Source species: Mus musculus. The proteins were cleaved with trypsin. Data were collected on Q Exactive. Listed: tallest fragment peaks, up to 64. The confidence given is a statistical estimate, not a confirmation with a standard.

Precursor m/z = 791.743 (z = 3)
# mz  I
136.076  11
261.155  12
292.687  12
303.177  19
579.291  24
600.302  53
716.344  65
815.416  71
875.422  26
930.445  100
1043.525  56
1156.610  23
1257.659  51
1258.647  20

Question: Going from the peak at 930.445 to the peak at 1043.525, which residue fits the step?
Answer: It works out to 113.080, which fits leucine or isoleucine (L/I) (residue mass 113.084).

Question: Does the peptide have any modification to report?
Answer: Affirmative: oxidation on M1.

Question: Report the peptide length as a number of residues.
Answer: It contains 19 residues.

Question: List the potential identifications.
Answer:
1. M[+15.9949]EKDLLELQTLIDVHFEQR 99%

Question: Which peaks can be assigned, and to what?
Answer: y2 (303.177), y4 (579.291), b10-H2O++ (600.302), y5 (716.344), y6 (815.416), b7 (875.422), y7 (930.445), y8 (1043.525), y9 (1156.610), y10 (1257.659)